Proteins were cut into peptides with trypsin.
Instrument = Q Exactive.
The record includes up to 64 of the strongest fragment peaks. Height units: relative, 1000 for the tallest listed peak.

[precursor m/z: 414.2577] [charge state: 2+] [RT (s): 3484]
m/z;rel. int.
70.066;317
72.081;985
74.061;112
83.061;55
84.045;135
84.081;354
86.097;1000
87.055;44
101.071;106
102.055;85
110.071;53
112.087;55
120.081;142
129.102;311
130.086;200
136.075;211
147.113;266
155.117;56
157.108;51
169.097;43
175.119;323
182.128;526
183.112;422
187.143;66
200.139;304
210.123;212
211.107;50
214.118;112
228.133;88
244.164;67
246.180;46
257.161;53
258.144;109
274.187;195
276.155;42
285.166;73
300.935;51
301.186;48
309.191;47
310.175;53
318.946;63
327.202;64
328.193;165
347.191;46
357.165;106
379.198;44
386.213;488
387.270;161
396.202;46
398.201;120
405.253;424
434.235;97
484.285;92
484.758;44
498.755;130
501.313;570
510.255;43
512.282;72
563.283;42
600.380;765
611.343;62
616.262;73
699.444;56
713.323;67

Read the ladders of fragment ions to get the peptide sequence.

Neutral precursor mass: 826.501 Da, from m/z 414.2577 at charge 2+.

y series, C-terminal end first, starting from the mass of water plus a proton (19.018):
y1 175.119: +156.101 = R
y2 274.187: +99.068 = V
y3 387.270: +113.083 = L/I
y4 501.313: +114.043 = N
y5 600.380: +99.067 = V
y6 699.444: +99.064 = V
Interval from the last y ion to the full peptide (MH+): 128.06 = Q

b ladder, starting at 1.007 for a proton, read from the N-terminus:
b2 228.133: +227.126 = tentatively A + R, or L/I + N, or Q + V, order unknown
b3 327.202: +99.069 = V

The peptide in the match is QVVNIVR, at 826.502 Da by calculation. Caveat: nothing in these steps tells L from I.

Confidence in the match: 99%
Ion assignments: immonium V at 72.08, immonium Q-NH3 at 84.05, immonium L/I at 86.10, immonium N at 87.06, a1 at 101.07, immonium R-NH3 at 112.09, y1-H2O at 157.11, y1 at 175.12, a2 at 200.14, b2-H2O at 210.12, b2-NH3 at 211.11, int VN at 214.12, b2 at 228.13, y2-NH3 at 257.16, y2 at 274.19, b3-H2O at 309.19, b3-NH3 at 310.18, b3 at 327.20, y3 at 387.27, precursor-H2O++ at 405.25, y4-NH3 at 484.29, y4 at 501.31, y5 at 600.38, y6 at 699.44